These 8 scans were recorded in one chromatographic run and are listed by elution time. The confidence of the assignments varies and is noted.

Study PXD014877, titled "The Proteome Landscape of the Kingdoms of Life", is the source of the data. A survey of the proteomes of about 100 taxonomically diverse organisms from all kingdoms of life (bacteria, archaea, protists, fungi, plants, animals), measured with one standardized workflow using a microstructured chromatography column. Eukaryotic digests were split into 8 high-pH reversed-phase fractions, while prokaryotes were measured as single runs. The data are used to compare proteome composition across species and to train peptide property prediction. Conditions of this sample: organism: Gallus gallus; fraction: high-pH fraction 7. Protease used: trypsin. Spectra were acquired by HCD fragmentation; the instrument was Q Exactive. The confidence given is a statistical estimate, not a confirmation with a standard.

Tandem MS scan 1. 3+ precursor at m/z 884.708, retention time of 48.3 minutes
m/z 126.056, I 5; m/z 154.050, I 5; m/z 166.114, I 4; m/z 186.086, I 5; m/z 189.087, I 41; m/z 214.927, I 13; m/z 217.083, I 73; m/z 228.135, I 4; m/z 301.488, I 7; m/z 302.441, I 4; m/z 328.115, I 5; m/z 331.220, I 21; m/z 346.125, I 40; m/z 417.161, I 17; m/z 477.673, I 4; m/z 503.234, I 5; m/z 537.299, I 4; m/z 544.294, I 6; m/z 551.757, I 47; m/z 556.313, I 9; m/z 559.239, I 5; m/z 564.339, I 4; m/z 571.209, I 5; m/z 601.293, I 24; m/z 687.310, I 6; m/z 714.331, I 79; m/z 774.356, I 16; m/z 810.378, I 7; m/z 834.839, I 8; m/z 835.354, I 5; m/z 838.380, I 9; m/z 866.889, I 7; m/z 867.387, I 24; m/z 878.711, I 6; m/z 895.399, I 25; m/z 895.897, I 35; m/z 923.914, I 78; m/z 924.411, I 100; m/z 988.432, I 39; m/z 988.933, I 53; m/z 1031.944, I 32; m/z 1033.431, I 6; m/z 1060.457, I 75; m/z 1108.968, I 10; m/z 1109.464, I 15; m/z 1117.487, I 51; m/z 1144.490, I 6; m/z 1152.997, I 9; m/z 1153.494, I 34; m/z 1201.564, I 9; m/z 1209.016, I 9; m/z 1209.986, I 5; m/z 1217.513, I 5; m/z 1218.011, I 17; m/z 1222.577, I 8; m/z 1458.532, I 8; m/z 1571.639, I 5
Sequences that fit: {"SEEANGSEGGGGASSGDVPC[Carbamidomethyl]AAGEADRR isolated at M+2": "95%"}
Fragment annotation: 331.220 = y2 +RR; 166.114 = y2^2; 503.234 = y9^2; 551.757 = y10^2 +P; 1201.564 = y11 +V; 601.293 = y11^2; 687.310 = y13^2 +GD; 774.356 = y15^2 +SS; 838.380 = y17^2 +GA; 866.889 = y18^2 +G; 895.399 = y19^2 +G; 923.914 = y20^2 +G; 988.432 = y21^2 +E; 1031.944 = y22^2 +S; 1060.457 = y23^2 +G; 1117.487 = y24^2 +N; 1152.997 = y25^2 +A; 1217.513 = y26^2 +E; 217.083 = b2 +SE; 346.125 = b3 +E; 417.161 = b4 +A; 1108.968 = y24-17^2; 1144.490 = y25-17^2; 1209.016 = y26-17^2; 328.115 = b3-18; 571.209 = b6-17; 189.087 = a2; 186.086 = internal-AN; 867.387 = y18^2 M+1; 895.897 = y19^2 M+1; 924.411 = y20^2 M+1; 988.933 = y21^2 M+1; 1109.464 = y24-17^2 M+1; 1153.494 = y25^2 M+1; 1218.011 = y26^2 M+1

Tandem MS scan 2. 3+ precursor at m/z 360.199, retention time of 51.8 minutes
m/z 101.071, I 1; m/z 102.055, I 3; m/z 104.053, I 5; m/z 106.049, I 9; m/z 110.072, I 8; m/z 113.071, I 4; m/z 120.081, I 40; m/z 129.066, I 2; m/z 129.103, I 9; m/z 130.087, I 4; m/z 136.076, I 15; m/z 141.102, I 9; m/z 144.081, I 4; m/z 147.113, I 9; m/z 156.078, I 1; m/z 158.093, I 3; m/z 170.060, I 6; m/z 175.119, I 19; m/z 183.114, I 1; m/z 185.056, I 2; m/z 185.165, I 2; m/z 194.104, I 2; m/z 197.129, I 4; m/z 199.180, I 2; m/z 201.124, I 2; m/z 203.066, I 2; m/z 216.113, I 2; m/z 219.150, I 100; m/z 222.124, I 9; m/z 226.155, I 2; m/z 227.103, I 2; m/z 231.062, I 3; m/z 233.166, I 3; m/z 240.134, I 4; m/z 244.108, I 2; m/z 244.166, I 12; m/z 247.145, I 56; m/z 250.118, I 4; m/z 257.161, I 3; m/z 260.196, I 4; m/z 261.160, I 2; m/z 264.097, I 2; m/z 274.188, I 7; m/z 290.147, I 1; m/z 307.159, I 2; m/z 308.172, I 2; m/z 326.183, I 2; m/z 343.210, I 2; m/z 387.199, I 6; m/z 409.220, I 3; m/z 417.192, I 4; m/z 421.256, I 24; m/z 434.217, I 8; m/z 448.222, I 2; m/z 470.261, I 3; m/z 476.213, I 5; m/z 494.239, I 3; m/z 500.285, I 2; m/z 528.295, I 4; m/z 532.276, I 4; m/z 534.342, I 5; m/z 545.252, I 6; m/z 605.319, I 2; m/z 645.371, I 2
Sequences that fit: {"K[Carbamidomethyl]AC[Carbamidomethyl]QIFVR": "60%", "something unlisted": "40%"}
Fragment annotation: 175.119 = y1 +R; 274.188 = y2 +V; 421.256 = y3 +F; 534.342 = y4 +I; 257.161 = b2 +K[Carbamidomethyl]A; 417.192 = b3 +C[Carbamidomethyl]; 545.252 = b4 +Q; 158.093 = y1-17; 645.371 = y5-17; 240.134 = b2-17; 101.071 = Imm-Q; 120.081 = Imm-F

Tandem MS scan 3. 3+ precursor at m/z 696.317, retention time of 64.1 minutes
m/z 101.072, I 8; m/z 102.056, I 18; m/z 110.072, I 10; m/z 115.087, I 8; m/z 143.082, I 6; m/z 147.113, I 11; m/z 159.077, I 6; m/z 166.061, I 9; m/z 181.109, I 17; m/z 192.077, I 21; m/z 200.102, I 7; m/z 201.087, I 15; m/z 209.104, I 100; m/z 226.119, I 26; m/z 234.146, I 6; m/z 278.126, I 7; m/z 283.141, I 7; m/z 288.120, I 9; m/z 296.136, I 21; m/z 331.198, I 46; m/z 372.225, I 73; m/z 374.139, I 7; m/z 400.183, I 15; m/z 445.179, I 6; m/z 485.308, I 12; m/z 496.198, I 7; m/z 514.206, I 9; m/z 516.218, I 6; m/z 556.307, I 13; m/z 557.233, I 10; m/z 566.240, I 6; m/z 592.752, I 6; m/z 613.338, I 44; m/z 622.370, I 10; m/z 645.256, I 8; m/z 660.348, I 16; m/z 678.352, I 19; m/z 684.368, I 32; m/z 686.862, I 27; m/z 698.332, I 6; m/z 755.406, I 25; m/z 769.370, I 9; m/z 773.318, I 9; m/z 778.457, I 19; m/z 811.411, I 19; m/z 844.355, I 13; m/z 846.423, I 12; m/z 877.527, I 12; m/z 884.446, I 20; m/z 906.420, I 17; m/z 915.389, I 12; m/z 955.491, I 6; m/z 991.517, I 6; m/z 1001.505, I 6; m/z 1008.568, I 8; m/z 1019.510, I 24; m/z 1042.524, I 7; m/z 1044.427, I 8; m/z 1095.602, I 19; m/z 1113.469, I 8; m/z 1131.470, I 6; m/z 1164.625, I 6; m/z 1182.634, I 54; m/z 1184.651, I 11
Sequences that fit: {"AAGAEPM[Oxidation]EAAESAEAAGPQPSK isolated at M+1": "99%"}
Fragment annotation: 147.113 = y1 +K; 234.146 = y2 +S; 331.198 = y3 +P; 556.307 = y5 +PQ; 613.338 = y6 +G; 684.368 = y7 +A; 755.406 = y8 +A; 884.446 = y9 +E; 955.491 = y10 +A; 1042.524 = y11 +S; 143.082 = b2 +AA; 200.102 = b3 +G; 400.183 = b5 +AE; 773.318 = b8 +PM[Oxidation]E; 844.355 = b9 +A; 915.389 = b10 +A; 1044.427 = b11 +E; 1131.470 = b12 +S; 1113.469 = b12-18; 115.087 = a2; 226.119 = internal-AGP; 283.141 = internal-GPQ; 288.120 = internal-AES; 374.139 = internal-EPM[Oxidation]; 445.179 = internal-AEPM[Oxidation]; 645.256 = internal-PM[Oxidation]EAAE; 101.072 = Imm-Q; 102.056 = Imm-E

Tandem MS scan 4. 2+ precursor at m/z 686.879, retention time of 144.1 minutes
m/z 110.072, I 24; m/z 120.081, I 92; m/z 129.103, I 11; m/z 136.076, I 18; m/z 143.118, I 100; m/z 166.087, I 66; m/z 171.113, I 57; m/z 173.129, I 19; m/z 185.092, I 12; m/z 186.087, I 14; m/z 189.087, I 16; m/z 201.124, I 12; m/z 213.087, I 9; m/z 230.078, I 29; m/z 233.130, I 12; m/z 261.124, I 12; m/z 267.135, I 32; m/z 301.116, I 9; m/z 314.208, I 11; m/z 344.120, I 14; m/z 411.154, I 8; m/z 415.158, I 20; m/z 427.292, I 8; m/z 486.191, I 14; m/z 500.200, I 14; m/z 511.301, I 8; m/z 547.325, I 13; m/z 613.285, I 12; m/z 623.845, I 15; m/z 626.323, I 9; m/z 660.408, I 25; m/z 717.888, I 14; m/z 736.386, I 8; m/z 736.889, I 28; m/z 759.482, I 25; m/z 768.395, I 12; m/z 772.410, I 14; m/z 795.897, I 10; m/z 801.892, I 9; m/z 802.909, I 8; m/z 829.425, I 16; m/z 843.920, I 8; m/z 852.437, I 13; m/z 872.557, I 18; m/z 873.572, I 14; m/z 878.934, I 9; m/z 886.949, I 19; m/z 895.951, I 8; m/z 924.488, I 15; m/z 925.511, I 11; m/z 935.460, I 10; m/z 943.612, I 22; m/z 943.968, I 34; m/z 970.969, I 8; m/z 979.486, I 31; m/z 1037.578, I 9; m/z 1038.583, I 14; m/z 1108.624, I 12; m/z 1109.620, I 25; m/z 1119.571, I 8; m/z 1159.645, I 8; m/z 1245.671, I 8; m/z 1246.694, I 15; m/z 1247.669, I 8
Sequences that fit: {"DPSEALVIAVTTR isolated at M+1": "90%"}
Fragment annotation: 547.325 = y5; 660.408 = y6 +I; 759.482 = y7 +V; 872.557 = y8 +L; 943.612 = y9 +A; 1159.645 = y11 +SE; 213.087 = b2 +DP; 500.200 = b5 +SEA; 613.285 = b6 +L; 411.154 = b4-18; 185.092 = a2

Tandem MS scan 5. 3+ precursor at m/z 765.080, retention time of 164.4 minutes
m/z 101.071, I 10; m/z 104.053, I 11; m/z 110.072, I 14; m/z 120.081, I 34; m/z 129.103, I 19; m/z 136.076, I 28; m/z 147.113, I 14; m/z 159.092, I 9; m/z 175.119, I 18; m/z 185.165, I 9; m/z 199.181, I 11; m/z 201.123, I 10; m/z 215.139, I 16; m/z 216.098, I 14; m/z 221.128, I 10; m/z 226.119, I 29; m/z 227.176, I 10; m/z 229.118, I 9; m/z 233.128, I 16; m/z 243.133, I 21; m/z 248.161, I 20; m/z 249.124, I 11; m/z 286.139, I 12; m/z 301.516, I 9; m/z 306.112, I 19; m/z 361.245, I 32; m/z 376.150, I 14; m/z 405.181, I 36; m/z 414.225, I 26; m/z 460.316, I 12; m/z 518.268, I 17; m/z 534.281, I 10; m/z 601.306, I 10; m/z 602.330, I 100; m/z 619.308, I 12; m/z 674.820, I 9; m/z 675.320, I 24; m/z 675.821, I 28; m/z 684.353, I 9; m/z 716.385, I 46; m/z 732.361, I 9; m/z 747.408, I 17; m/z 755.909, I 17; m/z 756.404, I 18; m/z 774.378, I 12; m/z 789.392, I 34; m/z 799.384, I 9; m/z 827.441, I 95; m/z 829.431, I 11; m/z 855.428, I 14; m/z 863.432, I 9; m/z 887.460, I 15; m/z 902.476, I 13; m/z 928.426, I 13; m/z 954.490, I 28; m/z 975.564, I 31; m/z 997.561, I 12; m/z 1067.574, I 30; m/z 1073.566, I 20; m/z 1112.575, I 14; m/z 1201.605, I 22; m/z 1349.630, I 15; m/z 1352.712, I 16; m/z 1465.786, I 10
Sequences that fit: {"KDPAGLSGEVLIDGIPQPPNFK isolated at M+1": "90%"}
Fragment annotation: 147.113 = y1 +K; 602.330 = y5; 827.441 = y7 +PQ; 414.225 = y7^2; 1112.575 = y10 +DGI; 855.428 = b9; 954.490 = b10 +V; 1067.574 = b11 +L; 1352.712 = b14 +IDG; 1465.786 = b15 +I; 1073.566 = b21^2; 129.103 = y1-18; 226.119 = b2-18; 286.139 = internal-GEV; 101.071 = Imm-Q; 120.081 = Imm-F

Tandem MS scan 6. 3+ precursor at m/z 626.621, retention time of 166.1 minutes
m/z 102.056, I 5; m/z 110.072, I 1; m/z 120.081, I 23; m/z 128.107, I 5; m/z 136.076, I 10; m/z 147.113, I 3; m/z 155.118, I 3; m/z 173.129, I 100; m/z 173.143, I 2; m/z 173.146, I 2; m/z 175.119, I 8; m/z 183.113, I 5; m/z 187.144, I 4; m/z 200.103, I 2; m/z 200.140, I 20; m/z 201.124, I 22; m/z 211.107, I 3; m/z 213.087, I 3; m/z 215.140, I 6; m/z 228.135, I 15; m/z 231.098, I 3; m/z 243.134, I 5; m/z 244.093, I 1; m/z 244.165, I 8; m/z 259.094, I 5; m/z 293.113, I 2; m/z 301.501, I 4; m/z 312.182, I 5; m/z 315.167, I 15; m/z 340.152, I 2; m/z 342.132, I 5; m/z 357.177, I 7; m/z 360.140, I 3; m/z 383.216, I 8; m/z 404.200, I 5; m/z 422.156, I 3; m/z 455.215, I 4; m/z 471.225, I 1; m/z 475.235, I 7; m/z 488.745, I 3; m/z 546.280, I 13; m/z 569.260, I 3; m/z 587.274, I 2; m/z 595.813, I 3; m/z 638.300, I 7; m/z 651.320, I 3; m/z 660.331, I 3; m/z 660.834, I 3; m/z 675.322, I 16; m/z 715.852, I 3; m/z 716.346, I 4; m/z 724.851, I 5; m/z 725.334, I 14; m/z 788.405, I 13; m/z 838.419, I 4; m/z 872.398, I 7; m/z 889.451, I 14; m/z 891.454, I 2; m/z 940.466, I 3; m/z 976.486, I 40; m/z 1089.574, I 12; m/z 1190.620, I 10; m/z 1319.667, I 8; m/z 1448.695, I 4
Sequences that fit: {"GDAQVYEELFSYAC[Carbamidomethyl]PK isolated at M+1": "99%"}
Fragment annotation: 147.113 = y1 +K; 244.165 = y2 +P; 404.200 = y3 +C[Carbamidomethyl]; 475.235 = y4 +A; 638.300 = y5 +Y; 725.334 = y6 +S; 872.398 = y7 +F; 244.093 = b3 +GDA; 471.225 = b5 +QV; 102.056 = Imm-E; 120.081 = Imm-F; 136.076 = Imm-Y

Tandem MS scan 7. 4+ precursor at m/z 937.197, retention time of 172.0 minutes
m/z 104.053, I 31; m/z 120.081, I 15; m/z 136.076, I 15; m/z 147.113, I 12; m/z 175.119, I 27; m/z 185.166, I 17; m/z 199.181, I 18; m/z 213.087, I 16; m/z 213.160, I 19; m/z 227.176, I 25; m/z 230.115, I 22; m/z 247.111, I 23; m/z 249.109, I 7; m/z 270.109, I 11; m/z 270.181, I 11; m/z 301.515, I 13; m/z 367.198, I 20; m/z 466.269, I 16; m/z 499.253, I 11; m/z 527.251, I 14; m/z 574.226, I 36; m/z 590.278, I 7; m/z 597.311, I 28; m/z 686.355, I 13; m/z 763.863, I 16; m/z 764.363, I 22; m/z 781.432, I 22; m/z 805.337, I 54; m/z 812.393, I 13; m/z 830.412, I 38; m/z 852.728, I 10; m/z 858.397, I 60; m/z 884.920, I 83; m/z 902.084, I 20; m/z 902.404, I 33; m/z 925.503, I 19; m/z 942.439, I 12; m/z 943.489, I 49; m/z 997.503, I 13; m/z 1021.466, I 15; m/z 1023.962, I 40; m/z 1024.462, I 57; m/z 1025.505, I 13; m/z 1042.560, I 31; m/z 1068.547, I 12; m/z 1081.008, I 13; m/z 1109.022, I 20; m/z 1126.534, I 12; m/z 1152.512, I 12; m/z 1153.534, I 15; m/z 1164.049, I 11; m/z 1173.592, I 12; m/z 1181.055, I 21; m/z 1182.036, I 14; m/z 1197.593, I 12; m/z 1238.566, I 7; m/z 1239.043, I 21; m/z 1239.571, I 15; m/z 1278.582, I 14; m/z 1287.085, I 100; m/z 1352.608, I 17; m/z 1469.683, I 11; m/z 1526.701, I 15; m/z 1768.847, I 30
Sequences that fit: {"VLEC[Carbamidomethyl]LASGIVMPDGSGIYDPC[Carbamidomethyl]EK[Carbamidomethyl]EATDAIGHLDR": "65%", "VLEC[Carbamidomethyl]LASGIVMPDGSGIYDPC[Carbamidomethyl]E[Carbamidomethyl]KEATDAIGHLDR": "5%", "something unlisted": "30%"}
The doubt is over which residue is modified.
Fragment annotation (first sequence): 175.119 = y1 +R; 597.311 = y5; 781.432 = y7 +AI; 997.503 = y9 +TD; 499.253 = y9^2; 1068.547 = y10 +A; 1197.593 = y11 +E; 1768.847 = y15; 884.920 = y15^2; 590.278 = y15^3; 942.439 = y16^2 +D; 1023.962 = y17^2 +Y; 1109.022 = y19^2 +GI; 1152.512 = y20^2 +S; 1181.055 = y21^2 +G; 1238.566 = y22^2 +D; 1287.085 = y23^2 +P; 858.397 = y23^3; 1352.608 = y24^2 +M; 902.084 = y24^3; 213.160 = b2 +VL; 686.355 = b6; 830.412 = b8 +SG; 943.489 = b9 +I; 1042.560 = b10 +V; 1173.592 = b11 +M; 1278.582 = y23-17^2; 812.393 = b8-18; 185.166 = a2; 213.087 = internal-PD; 270.109 = internal-PDG; 270.181 = internal-GIV; 527.251 = internal-PDGSGI; 104.053 = Imm-M; 136.076 = Imm-Y; 1024.462 = y17^2 M+1

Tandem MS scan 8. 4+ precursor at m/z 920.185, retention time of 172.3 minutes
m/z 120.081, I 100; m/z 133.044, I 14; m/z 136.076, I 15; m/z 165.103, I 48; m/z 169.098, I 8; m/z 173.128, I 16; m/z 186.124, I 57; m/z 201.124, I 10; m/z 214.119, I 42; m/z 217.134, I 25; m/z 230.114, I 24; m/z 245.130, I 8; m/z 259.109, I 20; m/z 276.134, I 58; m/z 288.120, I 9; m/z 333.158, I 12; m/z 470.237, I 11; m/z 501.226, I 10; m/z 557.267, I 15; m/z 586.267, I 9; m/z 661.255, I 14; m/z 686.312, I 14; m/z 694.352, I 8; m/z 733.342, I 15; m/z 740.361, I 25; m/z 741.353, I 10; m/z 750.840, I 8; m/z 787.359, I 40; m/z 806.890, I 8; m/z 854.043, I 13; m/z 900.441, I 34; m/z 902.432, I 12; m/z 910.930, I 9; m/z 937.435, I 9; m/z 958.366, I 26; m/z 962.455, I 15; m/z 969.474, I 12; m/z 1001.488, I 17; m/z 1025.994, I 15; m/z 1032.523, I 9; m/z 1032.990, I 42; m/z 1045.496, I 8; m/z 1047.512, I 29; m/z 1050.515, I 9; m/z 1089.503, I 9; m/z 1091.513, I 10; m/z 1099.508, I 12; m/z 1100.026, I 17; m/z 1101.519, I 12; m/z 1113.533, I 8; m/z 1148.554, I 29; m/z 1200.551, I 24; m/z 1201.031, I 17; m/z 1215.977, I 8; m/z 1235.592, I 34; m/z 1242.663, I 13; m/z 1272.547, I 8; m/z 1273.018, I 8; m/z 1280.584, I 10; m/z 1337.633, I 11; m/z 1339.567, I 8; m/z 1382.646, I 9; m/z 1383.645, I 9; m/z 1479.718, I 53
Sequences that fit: {"FQGTELDQGLESGHIPGAVNM[Oxidation]PFSTFLTESGHEK isolated at M+1": "90%"}
Fragment annotation: 470.237 = y4; 557.267 = y5 +S; 686.312 = y6 +E; 787.359 = y7 +T; 900.441 = y8 +L; 1047.512 = y9 +F; 1148.554 = y10 +T; 1235.592 = y11 +S; 1382.646 = y12 +F; 1479.718 = y13 +P; 740.361 = y13^2; 1032.990 = y19^2; 276.134 = b2 +FQ; 333.158 = b3 +G; 806.890 = b15^2; 1025.994 = b20^2; 1099.508 = b21^2 +M[Oxidation]; 259.109 = b2-17; 1200.551 = b11-18; 910.930 = b18-17^2; 186.124 = internal-VN-28; 214.119 = internal-VN; 217.134 = internal-PF-28; 245.130 = internal-PF; 288.120 = internal-GTE; 586.267 = internal-PGAVNM[Oxidation]; 120.081 = Imm-F; 1383.645 = y12 M+1